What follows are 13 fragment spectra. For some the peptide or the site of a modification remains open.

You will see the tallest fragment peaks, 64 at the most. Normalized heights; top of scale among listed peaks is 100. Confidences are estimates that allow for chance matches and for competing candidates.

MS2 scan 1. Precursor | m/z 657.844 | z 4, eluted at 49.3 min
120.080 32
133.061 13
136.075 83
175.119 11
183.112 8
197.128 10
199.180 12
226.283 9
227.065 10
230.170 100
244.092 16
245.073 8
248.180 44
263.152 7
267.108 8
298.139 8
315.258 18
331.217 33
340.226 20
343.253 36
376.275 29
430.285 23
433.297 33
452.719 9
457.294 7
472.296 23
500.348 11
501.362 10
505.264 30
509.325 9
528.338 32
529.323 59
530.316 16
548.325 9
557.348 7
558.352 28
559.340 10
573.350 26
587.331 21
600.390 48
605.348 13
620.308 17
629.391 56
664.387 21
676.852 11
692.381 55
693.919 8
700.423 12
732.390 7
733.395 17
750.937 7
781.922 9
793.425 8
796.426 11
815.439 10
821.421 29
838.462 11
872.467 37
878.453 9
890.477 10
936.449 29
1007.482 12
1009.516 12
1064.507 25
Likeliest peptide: (+229.16)-IEGYEDQVLITEHGDLGN(-17.03)GK(+229.16), moderate, 75%
Ion assignments: 230.170: tag ion, 136.075: Imm-Y, 529.323: b3, 692.381: b4, 872.467: y7, 343.253: b1, 433.297: y2, 505.264: y8++, 821.421: b5, 376.275: y1, 936.449: b6, 1064.507: b7, 472.296: b2, 587.331: y4, 664.387: a4, 315.258: a1, 620.308: y10++, 733.395: y12++, 530.316: y3, 244.092: internal DQ, 1009.516: y8, 700.423: y5, 676.852: y11++, 815.439: y6, 793.425: a5, 267.108: internal EH

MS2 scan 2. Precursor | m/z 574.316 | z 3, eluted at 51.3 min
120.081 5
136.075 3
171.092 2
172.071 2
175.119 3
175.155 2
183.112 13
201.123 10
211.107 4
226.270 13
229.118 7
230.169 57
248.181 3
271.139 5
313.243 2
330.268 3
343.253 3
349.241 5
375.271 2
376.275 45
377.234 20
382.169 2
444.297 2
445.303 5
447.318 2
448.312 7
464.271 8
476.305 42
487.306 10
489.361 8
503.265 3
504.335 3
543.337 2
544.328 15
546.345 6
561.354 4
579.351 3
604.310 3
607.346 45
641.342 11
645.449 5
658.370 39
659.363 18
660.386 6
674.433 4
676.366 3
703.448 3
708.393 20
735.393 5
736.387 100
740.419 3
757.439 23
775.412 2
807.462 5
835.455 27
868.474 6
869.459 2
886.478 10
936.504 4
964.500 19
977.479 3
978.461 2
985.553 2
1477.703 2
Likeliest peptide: (+229.16)-FVMEVEVD(-18.01)GQK(+229.16), high, 90%
Modified residues: a TMT 6/10/11-plex tag on the N-terminus, dehydration on D8 and a TMT 6/10/11-plex tag on K11 | Bonds covered: 10 of 10 | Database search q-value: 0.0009
Ion assignments: 736.387: b4, 230.169: tag ion, 607.346: b3, 376.275: y1, 476.305: b2, 658.370: y4, 835.455: b5, 757.439: y5, 377.234: b1, 708.393: a4, 964.500: b6, 544.328: y3-NH3, 641.342: y4-NH3, 487.306: y2-NH3, 201.123: internal EV-CO, 886.478: y6, 229.118: internal EV, 448.312: a2, 868.474: y6-H2O, 807.462: a5, 120.081: Imm-F, 349.241: a1, 561.354: y3, 211.107: internal EV-H2O, 936.504: a6, 579.351: a3, 504.335: y2, 740.419: y5-NH3, 869.459: y6-NH3, 382.169: internal VD(-18.01)GQ, 985.553: y7

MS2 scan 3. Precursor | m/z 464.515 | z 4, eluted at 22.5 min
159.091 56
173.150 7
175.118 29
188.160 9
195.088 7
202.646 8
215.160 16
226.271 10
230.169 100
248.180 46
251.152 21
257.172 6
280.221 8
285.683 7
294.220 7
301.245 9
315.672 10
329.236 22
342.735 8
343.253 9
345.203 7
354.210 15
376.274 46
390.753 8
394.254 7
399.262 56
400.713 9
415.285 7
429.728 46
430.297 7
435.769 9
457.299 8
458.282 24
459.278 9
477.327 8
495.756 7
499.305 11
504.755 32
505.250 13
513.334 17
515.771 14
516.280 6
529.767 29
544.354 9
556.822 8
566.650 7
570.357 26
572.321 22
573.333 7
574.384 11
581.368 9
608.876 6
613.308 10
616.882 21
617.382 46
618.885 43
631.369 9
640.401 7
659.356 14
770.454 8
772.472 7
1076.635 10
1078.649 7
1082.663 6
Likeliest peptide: (+229.16)-RN(+0.98)EIDAEPPAK(+229.16)R, very high, 98%
Modified residues: a TMT 6/10/11-plex tag on the N-terminus, deamidation on N2 and a TMT 6/10/11-plex tag on K11 | Bonds covered: 5 of 11 | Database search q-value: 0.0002 | From protein: Ribosome biogenesis protein BRX1 homolog (BRIX1, Q8TDN6)
Ion assignments: 230.169: tag ion, 399.262: y5++, 429.728: b5++, 175.118: y1, 529.767: b7++, 251.152: b2++, 499.305: y7++, 315.672: b3++, 613.308: b3-NH3, 390.753: y5-NH3++

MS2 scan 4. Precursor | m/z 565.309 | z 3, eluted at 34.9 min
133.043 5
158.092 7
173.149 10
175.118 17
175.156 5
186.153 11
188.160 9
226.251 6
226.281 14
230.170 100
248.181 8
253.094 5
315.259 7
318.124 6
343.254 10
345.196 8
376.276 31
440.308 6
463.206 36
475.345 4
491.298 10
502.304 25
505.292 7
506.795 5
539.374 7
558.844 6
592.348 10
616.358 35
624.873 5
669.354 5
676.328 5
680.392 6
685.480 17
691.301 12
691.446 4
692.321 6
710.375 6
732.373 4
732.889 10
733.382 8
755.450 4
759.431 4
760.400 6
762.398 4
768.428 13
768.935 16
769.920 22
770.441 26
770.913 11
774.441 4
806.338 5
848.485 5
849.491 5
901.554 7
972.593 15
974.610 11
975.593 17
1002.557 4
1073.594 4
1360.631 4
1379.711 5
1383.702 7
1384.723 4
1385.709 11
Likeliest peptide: (+229.16)-IM(+57.02)K(+229.16)DLDQC(+57.02)R, moderate, 70%
Ion assignments: 230.170: tag ion, 463.206: y3, 616.358: b6++, 502.304: b4++, 175.118: y1, 343.254: b1, 315.259: a1, 158.092: y1-NH3, 318.124: y2-NH3, 680.392: b7++, 558.844: b5++, 760.400: b8++, 676.328: y8++, 806.338: y6, 133.043: Imm-C(cam), 774.441: internal M(+57.02)K(+229.16)DL

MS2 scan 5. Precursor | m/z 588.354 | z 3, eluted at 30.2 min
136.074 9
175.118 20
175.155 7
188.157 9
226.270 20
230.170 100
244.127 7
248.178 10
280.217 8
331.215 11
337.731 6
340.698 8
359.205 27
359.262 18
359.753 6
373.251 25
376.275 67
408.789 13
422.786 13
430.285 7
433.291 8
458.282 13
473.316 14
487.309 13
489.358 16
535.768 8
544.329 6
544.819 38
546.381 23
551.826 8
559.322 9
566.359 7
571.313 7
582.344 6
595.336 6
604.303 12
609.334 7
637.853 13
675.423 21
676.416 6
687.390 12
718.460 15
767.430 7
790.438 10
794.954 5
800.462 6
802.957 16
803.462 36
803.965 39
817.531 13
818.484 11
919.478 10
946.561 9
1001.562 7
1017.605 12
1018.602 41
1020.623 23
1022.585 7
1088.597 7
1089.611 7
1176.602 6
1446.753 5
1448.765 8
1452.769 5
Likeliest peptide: (+229.16)-K(+229.16)SAVEDEGLK(+229.16), very high, 99%
Modified residues: a TMT 6/10/11-plex tag on the N-terminus, a TMT 6/10/11-plex tag on K1 and a TMT 6/10/11-plex tag on K10 | Bonds covered: 8 of 9 | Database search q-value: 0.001 | From protein: Heat shock 70 kDa protein 1A (HSPA1A, P0DMV8)
Ion assignments: 230.170: tag ion, 376.275: y1, 544.819: b6++, 373.251: b3++, 546.381: y3, 675.423: y4, 489.358: y2, 422.786: b4++, 487.309: b5++, 637.853: b8++, 790.438: y5, 919.478: y6, 1089.611: y8, 609.334: b7++, 337.731: b2++, 582.344: precursor-H2O+++

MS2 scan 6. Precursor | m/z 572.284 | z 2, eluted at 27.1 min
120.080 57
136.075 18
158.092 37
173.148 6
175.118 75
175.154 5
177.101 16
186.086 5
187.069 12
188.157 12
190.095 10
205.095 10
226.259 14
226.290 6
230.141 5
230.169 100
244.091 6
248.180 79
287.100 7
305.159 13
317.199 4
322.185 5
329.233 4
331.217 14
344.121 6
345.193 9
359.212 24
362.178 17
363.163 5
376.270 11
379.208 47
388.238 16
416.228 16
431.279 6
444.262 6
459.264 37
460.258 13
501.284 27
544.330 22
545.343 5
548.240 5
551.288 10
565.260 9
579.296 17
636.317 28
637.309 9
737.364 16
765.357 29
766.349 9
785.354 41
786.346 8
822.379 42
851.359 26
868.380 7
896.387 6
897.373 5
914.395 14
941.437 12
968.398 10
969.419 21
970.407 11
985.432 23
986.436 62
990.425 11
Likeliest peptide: (+229.16)-Q(+0.98)GYGEGFR, very high, 99%
Modified residues: a TMT 6/10/11-plex tag on the N-terminus and deamidation on Q1 | Bonds covered: 6 of 7 | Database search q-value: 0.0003
Ion assignments: 230.169: tag ion, 175.118: y1, 120.080: Imm-F, 379.208: y3, 822.379: b6, 785.354: y7, 158.092: y1-NH3, 765.357: b5, 636.317: b4, 359.212: b1, 136.075: Imm-Y, 579.296: b3, 362.178: y3-NH3, 388.238: a2, 737.364: a5, 177.101: internal GF-CO, 331.217: a1, 305.159: y2-NH3, 187.069: internal GE, 205.095: internal GF, 244.091: internal GEG, 548.240: y5-NH3, 322.185: y2

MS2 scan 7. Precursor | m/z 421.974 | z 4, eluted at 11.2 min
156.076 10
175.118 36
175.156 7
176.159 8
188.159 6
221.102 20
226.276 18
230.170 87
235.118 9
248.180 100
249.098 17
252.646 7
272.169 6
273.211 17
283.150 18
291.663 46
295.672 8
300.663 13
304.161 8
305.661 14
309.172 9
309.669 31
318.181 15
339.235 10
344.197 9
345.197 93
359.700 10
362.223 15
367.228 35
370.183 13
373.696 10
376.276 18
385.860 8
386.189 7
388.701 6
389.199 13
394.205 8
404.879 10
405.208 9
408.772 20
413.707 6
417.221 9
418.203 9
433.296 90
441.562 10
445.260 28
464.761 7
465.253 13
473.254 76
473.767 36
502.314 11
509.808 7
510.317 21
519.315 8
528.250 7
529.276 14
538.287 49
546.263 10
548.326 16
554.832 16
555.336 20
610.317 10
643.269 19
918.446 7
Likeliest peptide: (+229.16)-DQHEQNRN(+0.98)GK(+229.16), very high, 98%
Modified residues: a TMT 6/10/11-plex tag on the N-terminus, deamidation on N8 and a TMT 6/10/11-plex tag on K10 | Bonds covered: 7 of 9 | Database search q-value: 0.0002 | From protein: Probable helicase with zinc finger domain (HELZ, P42694)
Ion assignments: 345.197: b1, 433.296: y2, 230.170: tag ion, 473.254: b2, 538.287: y7++, 473.767: y6++, 445.260: a2, 376.276: y1, 548.326: y3, 305.661: b3++, 529.276: y7-H2O++, 370.183: b4++, 465.253: y6-NH3++, 610.317: b3, 404.879: y8+++, 418.203: b8+++, 344.197: y4-NH3++, 528.250: internal EQNR

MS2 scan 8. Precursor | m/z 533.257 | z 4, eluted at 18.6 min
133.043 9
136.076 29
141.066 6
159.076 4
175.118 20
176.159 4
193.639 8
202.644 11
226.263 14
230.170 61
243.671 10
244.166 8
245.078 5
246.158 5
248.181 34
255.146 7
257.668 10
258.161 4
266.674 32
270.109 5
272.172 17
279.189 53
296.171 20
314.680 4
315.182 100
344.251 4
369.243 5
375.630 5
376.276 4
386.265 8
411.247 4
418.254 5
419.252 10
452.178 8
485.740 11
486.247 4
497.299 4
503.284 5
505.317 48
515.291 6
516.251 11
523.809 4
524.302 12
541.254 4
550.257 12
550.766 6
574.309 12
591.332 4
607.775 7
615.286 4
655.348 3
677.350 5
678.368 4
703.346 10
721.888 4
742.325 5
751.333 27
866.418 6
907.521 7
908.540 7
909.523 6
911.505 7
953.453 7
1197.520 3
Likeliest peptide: (+229.16)-RQN(+0.98)GTEDESYEYRPR, very high, 99%
Modified residues: a TMT 6/10/11-plex tag on the N-terminus and deamidation on N3 | Bonds covered: 9 of 14 | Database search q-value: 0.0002 | From protein: Protein furry homolog-like (FRYL, O94915)
Ion assignments: 315.182: b3++, 230.170: tag ion, 136.076: Imm-Y, 751.333: y12++, 296.171: y4++, 175.118: y1, 272.172: y2, 574.309: y4-NH3, 550.257: y8++, 485.740: y7++, 516.251: b7++, 257.668: b2++, 703.346: y5-NH3, 193.639: b1++, 607.775: y9++, 255.146: y2-NH3, 953.453: y7-NH3, 141.066: internal GT-H2O, 866.418: y6-NH3, 742.325: y12-H2O++, 245.078: internal ED, 591.332: y4, 411.247: y3-NH3, 541.254: y8-H2O++, 615.286: b9-H2O++, 497.299: b2-NH3, 159.076: internal GT, 1197.520: y9-NH3

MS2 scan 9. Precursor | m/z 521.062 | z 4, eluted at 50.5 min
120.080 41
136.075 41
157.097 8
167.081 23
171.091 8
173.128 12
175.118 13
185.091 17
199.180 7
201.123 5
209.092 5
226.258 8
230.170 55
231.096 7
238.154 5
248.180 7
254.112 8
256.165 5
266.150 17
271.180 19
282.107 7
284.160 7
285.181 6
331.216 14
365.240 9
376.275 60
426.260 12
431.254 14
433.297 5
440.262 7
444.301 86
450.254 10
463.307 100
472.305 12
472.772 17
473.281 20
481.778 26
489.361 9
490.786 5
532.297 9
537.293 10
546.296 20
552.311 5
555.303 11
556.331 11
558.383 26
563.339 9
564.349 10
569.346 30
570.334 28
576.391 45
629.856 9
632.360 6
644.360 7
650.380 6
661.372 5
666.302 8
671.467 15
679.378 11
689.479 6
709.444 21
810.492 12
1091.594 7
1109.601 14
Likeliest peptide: (+229.16)-TLPPATS(-18.01)TEPSVILSK(+229.16), low, 50% or (+229.16)-TLPPATST(-18.01)EPSVILSK(+229.16), very low, 30% or (+229.16)-TLPPAT(-18.01)STEPSVILSK(+229.16), very low, 5%
From protein: Protein LYRIC (MTDH, Q86UE4)
Ion assignments (first sequence): 463.307: y2, 444.301: b2, 376.275: y1, 230.170: tag ion, 576.391: y3, 558.383: y3-H2O, 709.444: b5, 266.150: internal PPA, 671.467: y4-H2O, 331.216: b1, 1109.601: b9, 810.492: b6, 284.160: internal PSV, 1091.594: b9-H2O, 689.479: y4

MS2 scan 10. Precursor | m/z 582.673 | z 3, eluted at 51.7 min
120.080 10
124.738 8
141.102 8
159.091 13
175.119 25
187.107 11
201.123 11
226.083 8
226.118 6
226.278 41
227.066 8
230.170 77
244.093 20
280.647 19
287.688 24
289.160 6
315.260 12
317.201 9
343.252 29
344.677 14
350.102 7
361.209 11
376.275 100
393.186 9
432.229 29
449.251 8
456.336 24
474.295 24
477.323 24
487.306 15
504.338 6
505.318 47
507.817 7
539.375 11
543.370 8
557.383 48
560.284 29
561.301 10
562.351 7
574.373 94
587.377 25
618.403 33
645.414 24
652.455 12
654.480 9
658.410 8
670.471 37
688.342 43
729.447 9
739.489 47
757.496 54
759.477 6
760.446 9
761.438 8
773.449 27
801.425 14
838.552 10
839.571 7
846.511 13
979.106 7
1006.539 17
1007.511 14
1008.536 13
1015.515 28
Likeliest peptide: (+229.16)-SN(+0.98)QQLVDIIEK(+229.16), very high, 99%
Modified residues: a TMT 6/10/11-plex tag on the N-terminus, deamidation on N2 and a TMT 6/10/11-plex tag on K11 | Bonds covered: 10 of 10 | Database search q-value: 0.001 | From protein: Proteasome activator complex subunit 3 (PSME3, P61289)
Ion assignments: 376.275: y1, 230.170: tag ion, 505.318: y2, 688.342: b4, 618.403: y3, 560.284: b3, 432.229: b2, 1015.515: b7, 487.306: y2-H2O, 801.425: b5, 846.511: y5, 317.201: b1

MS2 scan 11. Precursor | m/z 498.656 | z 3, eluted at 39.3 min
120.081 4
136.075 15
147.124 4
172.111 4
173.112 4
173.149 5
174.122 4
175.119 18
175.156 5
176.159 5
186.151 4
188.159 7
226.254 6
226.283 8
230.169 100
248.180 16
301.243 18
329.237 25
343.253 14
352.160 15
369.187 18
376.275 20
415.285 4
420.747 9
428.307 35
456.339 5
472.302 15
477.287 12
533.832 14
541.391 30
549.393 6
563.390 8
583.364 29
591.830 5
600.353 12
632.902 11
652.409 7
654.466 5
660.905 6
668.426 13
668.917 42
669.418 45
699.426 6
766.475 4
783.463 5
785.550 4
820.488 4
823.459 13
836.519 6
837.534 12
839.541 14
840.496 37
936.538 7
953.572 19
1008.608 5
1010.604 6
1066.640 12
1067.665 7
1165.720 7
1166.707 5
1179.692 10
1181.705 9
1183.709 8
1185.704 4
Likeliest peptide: (+229.16)-VVLIGGK(+229.16)PD(-18.01)R, high, 90%
Modified residues: a TMT 6/10/11-plex tag on the N-terminus, a TMT 6/10/11-plex tag on K7 and dehydration on D9 | Bonds covered: 7 of 9 | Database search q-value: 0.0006 | From protein: Heterogeneous nuclear ribonucleoprotein K (HNRNPK, P61978)
Ion assignments: 230.169: tag ion, 840.496: y6, 428.307: b2, 541.391: b3, 583.364: y9++, 329.237: b1, 953.572: y7, 369.187: y3, 301.243: a1, 175.119: y1, 352.160: y3-NH3, 533.832: y8++, 823.459: y6-NH3, 1066.640: y8, 477.287: y7++, 420.747: y6++, 563.390: b7++, 936.538: y7-NH3, 1165.720: y9, 783.463: y5, 654.466: b4, 415.285: internal GK(+229.16)

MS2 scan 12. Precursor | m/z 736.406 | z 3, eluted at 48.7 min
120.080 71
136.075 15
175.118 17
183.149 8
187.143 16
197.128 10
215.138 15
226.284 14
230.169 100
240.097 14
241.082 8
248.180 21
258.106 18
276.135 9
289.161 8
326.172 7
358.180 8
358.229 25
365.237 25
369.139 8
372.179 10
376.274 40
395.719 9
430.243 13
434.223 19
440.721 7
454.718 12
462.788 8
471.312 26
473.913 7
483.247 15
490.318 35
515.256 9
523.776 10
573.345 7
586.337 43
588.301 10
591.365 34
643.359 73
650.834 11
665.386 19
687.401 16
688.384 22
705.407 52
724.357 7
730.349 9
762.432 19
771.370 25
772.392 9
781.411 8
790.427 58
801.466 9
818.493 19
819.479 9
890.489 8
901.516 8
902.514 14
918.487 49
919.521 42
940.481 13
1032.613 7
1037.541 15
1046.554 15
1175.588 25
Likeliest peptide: (+229.16)-QLN(+0.98)GFQQEITLNTNK(+229.16), very high, 99%
Modified residues: a TMT 6/10/11-plex tag on the N-terminus, deamidation on N3 and a TMT 6/10/11-plex tag on K15 | Bonds covered: 13 of 14 | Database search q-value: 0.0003 | From protein: Nesprin-2 (SYNE2, Q8WXH0)
Ion assignments: 230.169: tag ion, 643.359: b4, 120.080: Imm-F, 790.427: b5, 705.407: y4, 918.487: b6, 586.337: b3, 376.274: y1, 490.318: y2, 591.365: y3, 471.312: b2, 1175.588: b8, 358.229: b1, 688.384: y4-NH3, 762.432: a5, 818.493: y5, 258.106: internal QE, 687.401: y4-H2O, 187.143: internal IT-CO, 215.138: internal IT, 1046.554: b7, 902.514: y6-NH3, 240.097: internal QE-H2O, 197.128: internal IT-H2O, 276.135: internal FQ, 801.466: y5-NH3, 890.489: a6, 1032.613: y7

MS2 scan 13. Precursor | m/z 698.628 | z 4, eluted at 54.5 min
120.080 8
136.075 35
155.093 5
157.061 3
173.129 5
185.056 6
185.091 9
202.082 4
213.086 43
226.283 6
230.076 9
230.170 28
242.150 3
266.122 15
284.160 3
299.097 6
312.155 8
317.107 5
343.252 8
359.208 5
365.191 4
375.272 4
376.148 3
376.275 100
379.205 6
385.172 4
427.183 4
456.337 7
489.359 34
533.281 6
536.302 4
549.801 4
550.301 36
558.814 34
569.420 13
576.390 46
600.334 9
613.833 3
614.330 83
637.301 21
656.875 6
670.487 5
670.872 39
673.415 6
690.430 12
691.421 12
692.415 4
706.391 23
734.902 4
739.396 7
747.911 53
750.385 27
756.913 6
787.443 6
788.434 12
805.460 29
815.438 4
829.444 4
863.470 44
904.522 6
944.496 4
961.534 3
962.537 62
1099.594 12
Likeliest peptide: (+229.16)-EYDLIVHQLATYPDVNN(+0.98)SIK(+229.16), moderate, 70% or (+229.16)-EYDLIVHQLATYPDVN(+0.98)NSIK(+229.16), very low, 25%
From protein: Vacuolar protein sorting-associated protein 26A (VPS26A, O75436)
Ion assignments (first sequence): 376.275: y1, 614.330: b8++, 962.537: b6, 747.911: b11-H2O++, 576.390: y3, 863.470: b5, 213.086: internal PD, 670.872: b9++, 550.301: b7++, 136.075: Imm-Y, 489.359: y2, 805.460: y5, 230.170: tag ion, 750.385: b4, 706.391: b10++, 637.301: b3, 266.122: internal HQ, 691.421: y4, 788.434: y5-NH3, 1099.594: b7, 230.076: internal NN(+0.98), 185.091: internal PD-CO, 312.155: internal PDV, 299.097: internal NN(+0.98)S-H2O, 904.522: y6, 756.913: b11++, 787.443: y5-H2O, 379.205: internal HQL, 359.208: b1, 317.107: internal NN(+0.98)S, 365.191: internal VHQ, 202.082: internal NN(+0.98)-CO, 549.801: y8-H2O++, 829.444: b12-H2O++, 376.148: internal YPD, 242.150: internal QL

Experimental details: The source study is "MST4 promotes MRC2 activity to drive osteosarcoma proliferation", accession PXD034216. The sample originates from Homo sapiens. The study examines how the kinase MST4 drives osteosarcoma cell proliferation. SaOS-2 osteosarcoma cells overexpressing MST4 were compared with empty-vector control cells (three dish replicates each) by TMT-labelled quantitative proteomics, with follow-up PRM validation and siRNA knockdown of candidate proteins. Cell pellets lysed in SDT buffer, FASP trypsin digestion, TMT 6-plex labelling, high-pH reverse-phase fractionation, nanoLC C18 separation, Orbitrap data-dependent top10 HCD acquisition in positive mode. Sample conditions: strain: SaOS-2; material: osteosarcoma cells; tmt mix: MST4 overexpression and empty vector control, three replicates each. Enzyme used for proteolysis: trypsin. The fragmentation method was HCD, and the measurements were made on Orbitrap Fusion.